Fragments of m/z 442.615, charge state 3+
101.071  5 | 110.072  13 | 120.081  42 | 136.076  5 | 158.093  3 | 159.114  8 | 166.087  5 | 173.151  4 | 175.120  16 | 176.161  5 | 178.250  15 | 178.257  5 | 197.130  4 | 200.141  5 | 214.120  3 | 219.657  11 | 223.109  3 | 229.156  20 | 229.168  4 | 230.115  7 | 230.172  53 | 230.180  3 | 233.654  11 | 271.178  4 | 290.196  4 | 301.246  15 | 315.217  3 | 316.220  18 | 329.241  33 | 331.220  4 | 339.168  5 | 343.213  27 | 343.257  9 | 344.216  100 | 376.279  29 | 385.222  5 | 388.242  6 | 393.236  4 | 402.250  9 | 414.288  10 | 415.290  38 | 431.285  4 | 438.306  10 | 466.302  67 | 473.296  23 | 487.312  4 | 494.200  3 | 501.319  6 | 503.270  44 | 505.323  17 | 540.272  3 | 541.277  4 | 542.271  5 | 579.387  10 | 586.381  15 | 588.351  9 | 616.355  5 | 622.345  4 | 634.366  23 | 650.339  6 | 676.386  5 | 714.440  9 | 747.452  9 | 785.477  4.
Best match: [+229.1629]-VHLLEEK[+229.1629], probability 0.99
Modified residues: a TMT 6/10/11-plex tag on the N-terminus and a TMT 6/10/11-plex tag on K7
Formula: C55[13C]8H106N12[15N]2O16
Matched intensity: 35%
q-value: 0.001
Species: Desulfitobacterium hafniense
Precursor neutral mass: 1324.823 Da
Stretches of unproven order: none
Identified fragments:
376.279: y1
505.323: y2
634.366: y3
747.452: y4
329.241: b1
466.302: b2
233.654: b2^2
579.387: b3
290.196: b3^2
487.312: y2-H2O
616.355: y3-H2O
301.246: a1
438.306: a2
110.072: immonium H
230.172: tag ion

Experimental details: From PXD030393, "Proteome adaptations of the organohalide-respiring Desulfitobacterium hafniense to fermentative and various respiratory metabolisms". organism=Desulfitobacterium hafniense DCB-2. Recorded for this sample: strain: DCB-2; material: cells; extract: OFF-Gel peptide fraction; fraction: 04. Digestion of the proteins employed trypsin. Fragmentation by HCD; spectra measured on Orbitrap Fusion Lumos.